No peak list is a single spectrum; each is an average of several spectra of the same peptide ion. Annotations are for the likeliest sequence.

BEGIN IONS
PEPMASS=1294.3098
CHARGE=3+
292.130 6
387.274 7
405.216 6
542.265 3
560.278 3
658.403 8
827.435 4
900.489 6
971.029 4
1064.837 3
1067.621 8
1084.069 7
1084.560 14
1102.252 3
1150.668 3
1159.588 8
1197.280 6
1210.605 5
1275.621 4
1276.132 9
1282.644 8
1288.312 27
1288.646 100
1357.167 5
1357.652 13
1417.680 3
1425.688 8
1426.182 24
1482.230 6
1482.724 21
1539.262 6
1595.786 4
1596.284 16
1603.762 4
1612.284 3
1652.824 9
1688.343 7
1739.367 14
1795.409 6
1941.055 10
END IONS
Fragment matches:
- b2, 292.130
- y3, 387.274
- b3, 405.216
- internal-KYSY, 542.265
- b5-NH3, 560.278
- y5, 658.403
- b8-H2O, 900.489
- y29^3+, 1159.588
- y30^3+, 1197.280
- y21^2+, 1275.621
- y21^2+ 13C, 1276.132
- prec-H2O^3+, 1288.312
- prec-NH3^3+, 1288.646
- y23^2+, 1425.688
- y23^2+ 13C, 1426.182
- y24^2+, 1482.230
- y24^2+ 13C, 1482.724
- y26^2+, 1596.284
- b27-NH3^2+, 1603.762
- b27^2+, 1612.284
- y27^2+, 1652.824
- y28^2+, 1688.343
- y30^2+, 1795.409
Plausible peptides:
1) QYITALN(deam)IIHYMHDKYSYEASLMALHDRDVIR | very likely, 90%
Bond coverage: 10 of 31; From protein: Formate acetyltransferase 1 (pflB, P09373); Location: 490-521; Stretches of unproven order: Q1-Y2, N7-I8, H10-Y11, M12-D27, R28-D29, V30-R32

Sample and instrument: The origin of the sample is Escherichia coli. Fragmentation: HCD.